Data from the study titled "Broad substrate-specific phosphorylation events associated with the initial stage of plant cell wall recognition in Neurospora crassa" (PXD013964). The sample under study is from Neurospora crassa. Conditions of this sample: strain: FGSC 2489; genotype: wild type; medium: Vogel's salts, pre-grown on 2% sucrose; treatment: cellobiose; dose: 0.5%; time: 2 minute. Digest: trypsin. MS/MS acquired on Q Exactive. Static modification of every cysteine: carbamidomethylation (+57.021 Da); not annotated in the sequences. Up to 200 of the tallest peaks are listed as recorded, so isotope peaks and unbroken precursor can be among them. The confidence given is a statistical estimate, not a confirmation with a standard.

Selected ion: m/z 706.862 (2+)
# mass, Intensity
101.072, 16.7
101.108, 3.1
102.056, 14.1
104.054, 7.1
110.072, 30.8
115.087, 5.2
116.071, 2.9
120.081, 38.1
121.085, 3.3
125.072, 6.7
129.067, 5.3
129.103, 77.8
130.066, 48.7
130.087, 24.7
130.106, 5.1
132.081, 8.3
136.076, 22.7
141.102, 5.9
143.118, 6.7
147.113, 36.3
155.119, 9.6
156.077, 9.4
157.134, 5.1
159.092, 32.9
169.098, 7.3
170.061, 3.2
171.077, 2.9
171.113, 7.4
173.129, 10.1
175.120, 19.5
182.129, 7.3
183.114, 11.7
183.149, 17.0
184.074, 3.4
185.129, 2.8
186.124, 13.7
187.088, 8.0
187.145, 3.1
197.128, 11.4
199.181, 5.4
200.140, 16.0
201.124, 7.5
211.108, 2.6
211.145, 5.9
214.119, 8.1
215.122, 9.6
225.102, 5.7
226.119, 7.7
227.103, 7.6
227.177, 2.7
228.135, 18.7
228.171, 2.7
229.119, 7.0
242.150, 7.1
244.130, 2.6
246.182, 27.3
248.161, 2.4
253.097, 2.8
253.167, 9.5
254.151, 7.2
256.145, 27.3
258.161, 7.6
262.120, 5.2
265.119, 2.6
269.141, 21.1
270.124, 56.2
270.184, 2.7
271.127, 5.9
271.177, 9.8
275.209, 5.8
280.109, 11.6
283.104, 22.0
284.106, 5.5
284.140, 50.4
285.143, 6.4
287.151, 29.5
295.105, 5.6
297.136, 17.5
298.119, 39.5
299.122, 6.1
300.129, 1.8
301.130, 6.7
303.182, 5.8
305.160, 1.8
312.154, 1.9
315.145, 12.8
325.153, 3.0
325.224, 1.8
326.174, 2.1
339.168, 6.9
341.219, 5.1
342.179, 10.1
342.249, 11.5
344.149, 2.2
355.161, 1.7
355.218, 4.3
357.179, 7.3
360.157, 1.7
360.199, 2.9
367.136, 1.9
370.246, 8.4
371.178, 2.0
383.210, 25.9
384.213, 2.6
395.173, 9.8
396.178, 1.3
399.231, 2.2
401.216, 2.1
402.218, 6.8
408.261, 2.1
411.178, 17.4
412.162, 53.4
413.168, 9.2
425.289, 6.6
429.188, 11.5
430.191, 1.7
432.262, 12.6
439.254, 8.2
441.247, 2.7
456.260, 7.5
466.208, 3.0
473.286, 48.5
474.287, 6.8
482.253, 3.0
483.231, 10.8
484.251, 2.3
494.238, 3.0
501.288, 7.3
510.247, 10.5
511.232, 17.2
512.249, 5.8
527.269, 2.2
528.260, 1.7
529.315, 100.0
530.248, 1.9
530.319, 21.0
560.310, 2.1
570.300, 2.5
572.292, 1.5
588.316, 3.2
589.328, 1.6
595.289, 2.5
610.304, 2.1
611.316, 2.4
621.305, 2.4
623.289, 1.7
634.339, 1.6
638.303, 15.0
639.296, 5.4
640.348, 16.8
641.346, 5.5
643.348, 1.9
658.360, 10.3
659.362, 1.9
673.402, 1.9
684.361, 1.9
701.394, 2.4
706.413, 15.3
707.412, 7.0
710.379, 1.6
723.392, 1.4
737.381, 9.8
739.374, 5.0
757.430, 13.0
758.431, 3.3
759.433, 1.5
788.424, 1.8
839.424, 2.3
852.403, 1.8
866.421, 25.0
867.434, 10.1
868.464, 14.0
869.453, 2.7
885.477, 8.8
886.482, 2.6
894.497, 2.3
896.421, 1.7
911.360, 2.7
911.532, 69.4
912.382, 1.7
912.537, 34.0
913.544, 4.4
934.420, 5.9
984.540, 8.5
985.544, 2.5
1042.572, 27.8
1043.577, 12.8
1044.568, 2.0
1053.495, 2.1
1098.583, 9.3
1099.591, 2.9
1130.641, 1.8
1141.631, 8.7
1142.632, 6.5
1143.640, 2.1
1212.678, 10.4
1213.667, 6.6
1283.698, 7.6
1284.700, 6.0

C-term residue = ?
K, that is, lysine.

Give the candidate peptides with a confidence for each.
1. QWNVQVEPWVK - 90%

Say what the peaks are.
101.072 a1, 101.108 imm. K, 102.056 imm. E, 129.103 y1-H2O, 130.087 y1-NH3, 130.106 y1-H2O isotope, 147.113 y1, 159.092 imm. W, 228.171 y2-H2O, 246.182 y2, 287.151 a2, 297.136 b2-H2O, 298.119 b2-NH3, 299.122 b2-NH3 isotope, 315.145 b2, 326.174 int VEP, 339.168 int QVE-H2O, 342.179 int NVQ, 357.179 int QVE, 383.210 int PWV, 384.213 int PWV isotope, 411.178 b3-H2O, 412.162 b3-NH3, 413.168 b3-NH3 isotope, 429.188 b3, 430.191 b3 isotope, 432.262 y3, 441.247 int NVQV, 510.247 b4-H2O, 511.232 b4-NH3, 512.249 int VEPW, 528.260 b4, 529.315 y4, 530.319 y4 isotope, 638.303 b5-H2O, 639.296 b5-NH3, 640.348 y5-H2O, 641.346 y5-H2O isotope, 658.360 y5, 659.362 y5 isotope, 737.381 b6-H2O, 757.430 y6, 758.431 y6 isotope, 759.433 y6 2nd isotope, 866.421 b7-H2O, 868.464 y7-NH3, 885.477 y7, 886.482 y7 isotope, 984.540 y8, 985.544 y8 isotope, 1098.583 y9, 1099.591 y9 isotope

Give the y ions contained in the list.
y1, y2, y3, y4, y5, y6, y7, y8 and y9.

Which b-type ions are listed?
b2, b3 and b4.